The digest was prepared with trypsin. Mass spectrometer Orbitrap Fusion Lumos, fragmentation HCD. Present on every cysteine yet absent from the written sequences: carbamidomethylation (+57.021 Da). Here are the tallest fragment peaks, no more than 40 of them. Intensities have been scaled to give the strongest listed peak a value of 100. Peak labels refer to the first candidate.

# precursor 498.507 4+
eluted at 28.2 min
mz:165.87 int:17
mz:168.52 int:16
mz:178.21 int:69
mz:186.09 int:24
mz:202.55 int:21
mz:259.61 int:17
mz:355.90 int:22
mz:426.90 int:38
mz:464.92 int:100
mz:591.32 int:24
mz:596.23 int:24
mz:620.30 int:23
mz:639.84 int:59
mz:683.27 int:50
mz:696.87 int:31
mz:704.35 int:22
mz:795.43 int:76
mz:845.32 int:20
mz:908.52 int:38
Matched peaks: b2 186.09, y10+++ 426.90, y9++ 591.32, y10++ 639.84, y11++ 696.87, y6 795.43, y7 908.52
Match: ANNNGKNPSWLSYEKLR, 90%
Modifications: none
Calculated monoisotopic mass: 1990.0021 Da
Backbone bonds with an ion: 6 of 16
Precursor neutral mass: 1989.999 Da
Order not shown by the fragments: A1-N2, N3-K6, S9-W10, S12-R17